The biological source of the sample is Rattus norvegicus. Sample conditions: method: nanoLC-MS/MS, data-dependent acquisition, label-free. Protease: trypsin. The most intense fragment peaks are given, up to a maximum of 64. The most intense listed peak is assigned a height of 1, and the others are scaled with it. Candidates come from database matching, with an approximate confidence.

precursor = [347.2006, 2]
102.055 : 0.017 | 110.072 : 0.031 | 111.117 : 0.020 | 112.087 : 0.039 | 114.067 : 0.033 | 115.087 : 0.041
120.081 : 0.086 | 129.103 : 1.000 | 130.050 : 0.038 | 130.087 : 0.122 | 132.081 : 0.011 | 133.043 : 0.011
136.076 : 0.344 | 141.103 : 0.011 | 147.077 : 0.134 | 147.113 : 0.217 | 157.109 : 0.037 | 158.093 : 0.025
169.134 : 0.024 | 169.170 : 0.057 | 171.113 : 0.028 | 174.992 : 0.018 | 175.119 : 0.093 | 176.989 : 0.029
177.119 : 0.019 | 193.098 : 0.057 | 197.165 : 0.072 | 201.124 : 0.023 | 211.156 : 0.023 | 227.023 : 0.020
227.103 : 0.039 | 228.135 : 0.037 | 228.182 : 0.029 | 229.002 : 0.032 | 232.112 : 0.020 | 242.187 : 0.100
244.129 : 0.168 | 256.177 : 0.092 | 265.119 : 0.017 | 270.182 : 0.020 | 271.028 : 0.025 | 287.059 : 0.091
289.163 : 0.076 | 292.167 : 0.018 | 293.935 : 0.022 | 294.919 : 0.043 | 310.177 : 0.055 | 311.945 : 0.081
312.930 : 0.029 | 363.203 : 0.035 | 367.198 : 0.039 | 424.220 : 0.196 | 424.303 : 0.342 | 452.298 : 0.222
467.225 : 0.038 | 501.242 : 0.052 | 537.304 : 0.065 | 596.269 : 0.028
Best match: VGLGGYK
ID confidence: confident
Mods: none
Molecular formula: C32H52N8O9
Explained intensity: 48%
Backbone bonds with an ion: 5 of 6
Taxon: Rattus norvegicus
Explained peaks: 147.113 y1+ | 310.177 y2+ | 367.198 y3+ | 424.220 y4+ | 537.304 y5+ | 270.182 b3+ | 130.087 y1-NH3+ | 292.167 y2-H2O+ | 129.103 a2+ | 242.187 a3+ | 171.113 int. GL | 228.135 int. GLG | 136.076 imm. Y